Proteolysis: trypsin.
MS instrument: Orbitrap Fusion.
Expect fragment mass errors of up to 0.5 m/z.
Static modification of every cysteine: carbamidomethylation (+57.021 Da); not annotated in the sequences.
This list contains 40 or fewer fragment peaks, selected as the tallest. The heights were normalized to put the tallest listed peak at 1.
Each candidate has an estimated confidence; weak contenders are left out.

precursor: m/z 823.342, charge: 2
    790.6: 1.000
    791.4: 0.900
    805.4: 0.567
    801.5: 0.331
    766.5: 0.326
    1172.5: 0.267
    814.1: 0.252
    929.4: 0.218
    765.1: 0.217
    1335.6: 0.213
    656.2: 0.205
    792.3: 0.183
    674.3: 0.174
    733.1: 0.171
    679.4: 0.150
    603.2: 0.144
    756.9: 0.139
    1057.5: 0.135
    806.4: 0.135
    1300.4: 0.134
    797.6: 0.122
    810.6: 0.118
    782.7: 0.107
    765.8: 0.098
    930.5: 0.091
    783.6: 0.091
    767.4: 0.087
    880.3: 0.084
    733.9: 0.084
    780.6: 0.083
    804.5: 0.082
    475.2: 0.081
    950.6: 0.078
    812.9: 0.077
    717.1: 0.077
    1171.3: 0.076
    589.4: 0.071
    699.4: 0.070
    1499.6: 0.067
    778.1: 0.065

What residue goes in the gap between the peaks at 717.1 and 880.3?
It works out to 163.2, which fits tyrosine (Y) (residue mass 163.1).

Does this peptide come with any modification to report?
Yes. What should be reported: oxidation on M1.

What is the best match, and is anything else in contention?
M(+15.99)YYDQYSGFEAQK
Probability correct: 0.99
Other possibilities: none close

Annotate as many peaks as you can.
766.5 = y7, 1172.5 = y10, 929.4 = y8, 1335.6 = y11, 679.4 = y6, 1057.5 = y9, 1300.4 = b10, 930.5 = y8 13C, 767.4 = y7 13C, 880.3 = b6, 475.2 = y4, 717.1 = b5, 1171.3 = b9, 1499.6 = b12